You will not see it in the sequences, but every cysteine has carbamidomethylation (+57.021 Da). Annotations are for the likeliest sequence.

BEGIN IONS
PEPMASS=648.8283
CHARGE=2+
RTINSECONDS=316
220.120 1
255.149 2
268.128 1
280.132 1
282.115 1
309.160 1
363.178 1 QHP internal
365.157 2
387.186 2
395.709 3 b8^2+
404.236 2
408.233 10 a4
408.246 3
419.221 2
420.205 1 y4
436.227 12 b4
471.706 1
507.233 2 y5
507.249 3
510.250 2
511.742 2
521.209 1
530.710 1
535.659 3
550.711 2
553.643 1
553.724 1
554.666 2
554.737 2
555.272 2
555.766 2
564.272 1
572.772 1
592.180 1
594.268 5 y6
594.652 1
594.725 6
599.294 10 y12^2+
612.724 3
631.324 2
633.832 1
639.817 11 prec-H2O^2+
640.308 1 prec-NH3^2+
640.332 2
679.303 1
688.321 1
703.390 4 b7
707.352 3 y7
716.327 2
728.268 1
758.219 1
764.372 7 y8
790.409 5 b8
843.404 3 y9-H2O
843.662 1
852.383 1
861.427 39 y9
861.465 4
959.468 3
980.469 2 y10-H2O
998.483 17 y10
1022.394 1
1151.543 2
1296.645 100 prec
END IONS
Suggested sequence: VAQHPGLSSGSEK (prob. 0.99)
Modifications: none
Elemental formula: C54H89N17O20
Mass error: -3.8 ppm
Matched intensity: 74%
Bond coverage: 8 of 12
Taxon: Bos taurus
Neutral mass: 1295.642 Da

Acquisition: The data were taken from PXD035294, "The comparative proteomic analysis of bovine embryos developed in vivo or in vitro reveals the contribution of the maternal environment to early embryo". Sample organism: Bos taurus. Digested with trypsin. Spectra from timsTOF.